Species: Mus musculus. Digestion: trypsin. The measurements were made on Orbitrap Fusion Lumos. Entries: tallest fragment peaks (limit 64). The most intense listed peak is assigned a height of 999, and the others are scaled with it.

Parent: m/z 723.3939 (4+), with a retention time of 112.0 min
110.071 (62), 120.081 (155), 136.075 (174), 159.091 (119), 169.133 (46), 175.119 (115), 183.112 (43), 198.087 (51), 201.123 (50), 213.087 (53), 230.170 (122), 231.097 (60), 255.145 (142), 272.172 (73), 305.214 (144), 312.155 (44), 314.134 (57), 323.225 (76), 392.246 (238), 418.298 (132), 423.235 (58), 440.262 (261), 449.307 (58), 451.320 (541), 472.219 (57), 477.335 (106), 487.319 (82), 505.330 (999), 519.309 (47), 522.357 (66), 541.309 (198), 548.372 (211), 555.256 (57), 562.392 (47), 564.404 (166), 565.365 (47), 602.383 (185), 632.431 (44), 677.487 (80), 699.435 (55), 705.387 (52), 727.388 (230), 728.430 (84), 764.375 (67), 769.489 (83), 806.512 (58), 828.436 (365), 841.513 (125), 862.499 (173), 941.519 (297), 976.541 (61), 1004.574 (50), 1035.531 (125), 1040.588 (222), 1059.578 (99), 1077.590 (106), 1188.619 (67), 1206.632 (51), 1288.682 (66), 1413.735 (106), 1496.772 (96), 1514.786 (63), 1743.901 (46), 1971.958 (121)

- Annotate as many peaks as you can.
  {"175.119": "y1", "272.172": "y2", "440.262": "y4", "541.309": "y5", "727.388": "y6", "828.436": "y7", "941.519": "y8", "1040.588": "y9", "392.246": "b1", "505.330": "b2", "602.383": "b3", "699.435": "b4", "862.499": "b5", "976.541": "b6", "1077.590": "b7", "1206.632": "b8", "255.145": "y2-NH3", "423.235": "y4-NH3", "487.319": "b2-H2O", "1059.578": "b7-H2O", "1188.619": "b8-H2O", "1288.682": "b9-NH3", "477.335": "a2", "183.112": "internal-VT-H2O", "201.123": "internal-VT", "213.087": "internal-TE-H2O", "231.097": "internal-TE", "472.219": "internal-PPYN", "136.075": "Imm-Y", "159.091": "Imm-W", "305.214": "cleaved tag"}

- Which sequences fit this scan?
  [+304.2071]-SIPPYNTEVTETTIVITWTPAPR
Probability: 99%

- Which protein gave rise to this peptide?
  Fibronectin (Fn1, P11276), residues 1089 to 1111.